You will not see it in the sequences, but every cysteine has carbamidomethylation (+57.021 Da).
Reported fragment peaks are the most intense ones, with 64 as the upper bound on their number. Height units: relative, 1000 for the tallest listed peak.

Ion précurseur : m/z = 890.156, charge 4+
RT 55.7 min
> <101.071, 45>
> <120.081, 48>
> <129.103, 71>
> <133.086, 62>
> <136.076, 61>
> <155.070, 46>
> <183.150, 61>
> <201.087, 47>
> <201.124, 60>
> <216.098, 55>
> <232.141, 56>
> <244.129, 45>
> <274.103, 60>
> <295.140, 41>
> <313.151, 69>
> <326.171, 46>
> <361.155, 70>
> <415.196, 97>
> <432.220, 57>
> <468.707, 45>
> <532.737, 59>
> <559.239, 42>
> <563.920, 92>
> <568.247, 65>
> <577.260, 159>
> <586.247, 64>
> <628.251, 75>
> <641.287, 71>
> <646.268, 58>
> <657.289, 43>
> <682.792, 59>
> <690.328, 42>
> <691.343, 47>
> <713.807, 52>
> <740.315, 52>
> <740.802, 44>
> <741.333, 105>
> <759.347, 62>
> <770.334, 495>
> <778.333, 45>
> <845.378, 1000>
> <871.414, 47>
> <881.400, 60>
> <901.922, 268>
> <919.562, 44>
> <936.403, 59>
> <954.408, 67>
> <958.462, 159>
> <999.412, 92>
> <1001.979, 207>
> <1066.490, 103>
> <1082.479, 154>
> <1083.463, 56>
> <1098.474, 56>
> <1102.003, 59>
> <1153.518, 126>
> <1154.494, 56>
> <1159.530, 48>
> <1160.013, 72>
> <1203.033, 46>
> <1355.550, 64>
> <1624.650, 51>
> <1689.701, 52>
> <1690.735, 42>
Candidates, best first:
1) [Acetyl]-SERPEEPSQASDAESLLPIDEHVEEGHDAEGR | 0.99
PTMs: acetylation on the N-terminus; Monoisotopic mass: 3556.5826 Da; Cleavages seen: 20 of 31; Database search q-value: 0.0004
Marked peaks: 845.378 -> y15++, 770.334 -> b6, 901.922 -> y16++, 1001.979 -> y18++, 958.462 -> y17++, 577.260 -> b10++, 1082.479 -> b9, 1153.518 -> b10, 741.333 -> y7, 1066.490 -> y19++, 415.196 -> b3, 563.920 -> y15+++, 999.412 -> y9, 641.287 -> b5, 313.151 -> int(PSQ), 954.408 -> b8, 568.247 -> b10-H2O++, 586.247 -> int(PSQASD), 1355.550 -> b12, 201.124 -> int(SL), 274.103 -> int(ASD), 532.737 -> b9-H2O++, 936.403 -> b8-H2O, 1102.003 -> y20++, 682.792 -> y12++, 432.220 -> y4, 1098.474 -> y10, 232.141 -> y2, 216.098 -> int(SQ), 740.315 -> y13++, 713.807 -> b13++, 1624.650 -> b15-H2O, 1159.530 -> y21++, 201.087 -> int(AE), 691.343 -> int(PIDEHV), 326.171 -> int(PID), 1203.033 -> y22++, 778.333 -> b14++, 101.071 -> immonium Q, 468.707 -> b8-H2O++, 295.140 -> int(PSQ-H2O)

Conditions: Digestion of the proteins employed trypsin. MS/MS on Q Exactive, fragmentation by HCD.